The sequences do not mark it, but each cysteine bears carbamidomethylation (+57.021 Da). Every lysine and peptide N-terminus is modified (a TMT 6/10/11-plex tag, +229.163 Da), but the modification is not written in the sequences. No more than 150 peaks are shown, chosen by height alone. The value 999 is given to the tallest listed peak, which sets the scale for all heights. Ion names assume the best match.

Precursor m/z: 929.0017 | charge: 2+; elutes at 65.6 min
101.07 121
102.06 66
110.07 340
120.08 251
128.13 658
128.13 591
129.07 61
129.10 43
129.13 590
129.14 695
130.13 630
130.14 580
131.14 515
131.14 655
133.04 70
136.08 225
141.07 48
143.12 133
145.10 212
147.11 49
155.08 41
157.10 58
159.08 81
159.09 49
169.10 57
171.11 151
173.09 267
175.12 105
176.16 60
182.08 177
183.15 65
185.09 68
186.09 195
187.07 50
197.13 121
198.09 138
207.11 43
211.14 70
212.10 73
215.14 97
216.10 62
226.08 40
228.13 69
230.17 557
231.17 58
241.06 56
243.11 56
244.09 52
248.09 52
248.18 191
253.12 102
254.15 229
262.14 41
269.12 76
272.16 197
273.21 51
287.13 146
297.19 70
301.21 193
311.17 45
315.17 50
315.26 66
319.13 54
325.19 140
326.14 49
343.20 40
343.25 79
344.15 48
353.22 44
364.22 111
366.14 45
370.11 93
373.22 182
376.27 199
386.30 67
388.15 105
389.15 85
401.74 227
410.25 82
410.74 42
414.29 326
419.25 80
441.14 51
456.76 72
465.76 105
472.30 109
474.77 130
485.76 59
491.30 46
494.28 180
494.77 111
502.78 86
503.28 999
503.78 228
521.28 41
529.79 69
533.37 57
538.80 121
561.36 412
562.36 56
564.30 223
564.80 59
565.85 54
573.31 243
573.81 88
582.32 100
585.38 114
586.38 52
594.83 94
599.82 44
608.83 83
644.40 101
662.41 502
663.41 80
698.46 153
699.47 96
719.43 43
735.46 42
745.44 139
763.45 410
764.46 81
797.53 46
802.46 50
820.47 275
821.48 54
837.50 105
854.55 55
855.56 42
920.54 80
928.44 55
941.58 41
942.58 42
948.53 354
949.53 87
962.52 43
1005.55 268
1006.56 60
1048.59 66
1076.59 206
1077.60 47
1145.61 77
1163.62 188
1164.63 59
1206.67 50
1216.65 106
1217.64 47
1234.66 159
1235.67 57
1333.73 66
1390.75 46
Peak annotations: imm(Q) = 101.07; imm(F) = 120.08; tag reporter = 128.13; tag reporter = 128.13; tag reporter = 129.13; tag reporter = 129.14; tag reporter = 130.13; tag reporter = 130.14; tag reporter = 131.14; tag reporter = 131.14; imm(Y) = 136.08; y_1 = 182.08; int. GAS-18 = 198.09; int. GAS = 216.10; int. AVG = 228.13; tag ion = 230.17; tag ion iso1 = 231.17; int. GQG = 243.11; y_2 = 253.12; int. GLT-18 = 254.15; int. TGQ-18 = 269.12; int. GLT = 272.16; a_1 = 273.21; int. TGQ = 287.13; b_1 = 301.21; int. SAVG = 315.17; int. GLTA = 343.20; int. TGQG = 344.15; a_2 = 386.30; b_2 = 414.29; a_3 = 533.37; b_3 = 561.36; b_3 iso1 = 562.36; b_4-18 = 644.40; b_4 = 662.41; b_4 iso1 = 663.41; a_5 = 735.46; b_5-18 = 745.44; b_5 = 763.45; b_5 iso1 = 764.46; b_6-18 = 802.46; b_6 = 820.47; b_6 iso1 = 821.48; a_7 = 920.54; b_7 = 948.53; b_7 iso1 = 949.53; b_8 = 1005.55; b_8 iso1 = 1006.56; a_9 = 1048.59; b_9 = 1076.59; b_9 iso1 = 1077.60; b_10-18 = 1145.61; b_10 = 1163.62; b_10 iso1 = 1164.63; a_11 = 1206.67; b_11-18 = 1216.65; b_11-18 iso1 = 1217.64; b_11 = 1234.66; b_11 iso1 = 1235.67; b_12 = 1333.73; b_13 = 1390.75
Interpretation: AIFTTGQGASAVGLTAY, probability 99%
Molecular formula: C81[13C]4H134N19[15N]O26; Precursor mass error: +0.3 ppm; Explained intensity: 58%; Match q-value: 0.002; Source protein: DNA replication licensing factor MCM2 (MCM2, P49736); Protein's organism: Homo sapiens; Termini: one end was not made by the enzyme

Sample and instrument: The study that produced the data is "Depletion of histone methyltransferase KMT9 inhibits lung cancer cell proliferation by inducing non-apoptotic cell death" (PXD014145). Sample organism: Homo sapiens. The sample: strain: A549; material: cells; time: 3 days after transfection; medium: DMEM with 10% fetal calf serum; mixed conditions: siControl and siKMT9alpha knock-down, 4 replicates each. The peptides result from digestion with trypsin. Instrument: Q Exactive; fragmentation: HCD.